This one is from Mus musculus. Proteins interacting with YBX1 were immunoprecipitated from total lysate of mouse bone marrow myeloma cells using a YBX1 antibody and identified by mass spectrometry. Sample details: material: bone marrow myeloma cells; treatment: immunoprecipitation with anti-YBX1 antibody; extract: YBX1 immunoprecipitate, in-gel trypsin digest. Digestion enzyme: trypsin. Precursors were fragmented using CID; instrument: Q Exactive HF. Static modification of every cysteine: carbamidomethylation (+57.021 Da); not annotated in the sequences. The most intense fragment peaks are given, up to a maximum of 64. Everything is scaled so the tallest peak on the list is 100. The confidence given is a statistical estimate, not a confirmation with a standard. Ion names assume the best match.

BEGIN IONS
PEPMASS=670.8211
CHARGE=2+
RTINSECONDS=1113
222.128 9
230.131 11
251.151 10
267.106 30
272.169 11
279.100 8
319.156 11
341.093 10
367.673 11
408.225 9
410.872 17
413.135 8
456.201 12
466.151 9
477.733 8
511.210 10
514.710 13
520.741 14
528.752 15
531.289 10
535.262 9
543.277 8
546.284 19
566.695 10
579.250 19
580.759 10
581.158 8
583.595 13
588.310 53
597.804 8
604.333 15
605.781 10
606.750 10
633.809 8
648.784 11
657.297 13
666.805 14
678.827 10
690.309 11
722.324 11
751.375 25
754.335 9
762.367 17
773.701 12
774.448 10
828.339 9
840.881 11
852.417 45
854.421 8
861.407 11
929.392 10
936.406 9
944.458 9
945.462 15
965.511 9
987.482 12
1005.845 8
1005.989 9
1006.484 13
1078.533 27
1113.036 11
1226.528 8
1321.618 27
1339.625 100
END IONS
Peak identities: [(531.289, "y5"), (588.310, "y6"), (751.375, "y7"), (852.417, "y8"), (965.511, "y9")]
Candidate: TCGGLTYGTTPGR
Reliability: strong, 90%
PTMs: only the fixed ones
Molecular formula: C55H89N17O20S
Calculated mass: 1339.6190 Da
Intensity explained: 15%
Cleavages seen: 5 of 12
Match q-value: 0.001
Observed mass: 1339.628 Da
Residues the ladder does not order: T1-G4, T9-R13